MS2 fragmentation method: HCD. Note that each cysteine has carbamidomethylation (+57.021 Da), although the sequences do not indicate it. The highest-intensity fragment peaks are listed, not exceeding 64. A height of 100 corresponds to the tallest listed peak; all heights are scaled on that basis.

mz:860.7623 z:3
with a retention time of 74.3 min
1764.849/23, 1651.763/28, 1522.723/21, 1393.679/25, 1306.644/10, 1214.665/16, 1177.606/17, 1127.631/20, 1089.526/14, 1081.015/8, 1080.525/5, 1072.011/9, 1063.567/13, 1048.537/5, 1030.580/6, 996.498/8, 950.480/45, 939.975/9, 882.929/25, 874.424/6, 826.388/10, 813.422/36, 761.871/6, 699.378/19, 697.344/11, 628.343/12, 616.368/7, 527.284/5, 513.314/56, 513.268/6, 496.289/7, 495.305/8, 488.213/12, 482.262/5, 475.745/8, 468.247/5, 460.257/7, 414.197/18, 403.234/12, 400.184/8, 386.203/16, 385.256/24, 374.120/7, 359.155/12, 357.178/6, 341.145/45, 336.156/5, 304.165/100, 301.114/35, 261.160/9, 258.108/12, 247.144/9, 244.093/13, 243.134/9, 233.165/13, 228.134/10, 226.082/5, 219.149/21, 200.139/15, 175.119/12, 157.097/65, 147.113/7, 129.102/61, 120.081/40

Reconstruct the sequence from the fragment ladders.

The precursor m/z of 860.7623 at charge 3+ translates to a neutral mass of 2579.265 Da.

y series, C-terminal residue first, counted from water plus a proton (19.018):
y1 175.119: +156.101 = R
y3 385.256: +210.137 = a gap that could be L/I + P
y4 513.314: +128.058 = Q
y5 628.343: +115.029 = D
y6 699.378: +71.035 = A
y7 813.422: +114.044 = N
y8 950.480: +137.058 = H
y9 1063.567: +113.087 = L/I
y10 1177.606: +114.039 = N
y11 1306.644: +129.038 = E
y12 1393.679: +87.035 = S
y13 1522.723: +129.044 = E
y14 1651.763: +129.040 = E
y15 1764.849: +113.086 = L/I
MH+ minus the last y ion: 815.42 = a gap (residues unknown)

b ladder from the N-terminus, baseline proton = 1.007:
b? 157.097: +156.090 = a gap that could be R, or G + V
b? 304.165: +147.068 = F
b? 403.234: +99.069 = V
b? 460.257: +57.023 = G

The complement of y 1764.849 lies 356.17 from b 460.257: a gap (residues unknown)

These steps get as far as <gap 156.090>FVG<gap 356.17>LEESENLHNADQ<gap 210.137>R, leaving the gaps open. Each L may be isoleucine.

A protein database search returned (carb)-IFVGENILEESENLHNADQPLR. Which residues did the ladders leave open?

156.090: (carb)-I, 156.090 by calculation
356.17: ENI, 356.170 by calculation
210.137: PL, 210.137 by calculation
The peptide's calculated mass is 2579.262 Da.

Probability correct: 0.99
Interpreted peaks: b2 304.165; b1 157.097; a1 129.102; y4 513.314; y8 950.480; int(DQP) 341.145; F immonium 120.081; y7 813.422; int(GEN) 301.114; y14 1651.763; y12 1393.679; y15++ 882.929; y3 385.256; y15 1764.849; int(FV-CO) 219.149; y13 1522.723; y6 699.378; int(GENI) 414.197; y10 1177.606; int(NI-CO) 200.139; y19++ 1089.526; int(EN) 244.093; y9 1063.567; b3 403.234; y5 628.343; y1 175.119; y12++ 697.344; int(NI) 228.134; y14++ 826.388; y11 1306.644; int(FV) 247.144; int(LE) 243.134; y19-NH3++ 1081.015; y8++ 475.745; y17++ 996.498; int(VGEN) 400.184; y4-H2O 495.305; b4 460.257; y4-NH3 496.289; int(ENI) 357.178; y13++ 761.871; y15-NH3++ 874.424; y19-H2O++ 1080.525; int(EN-H2O) 226.082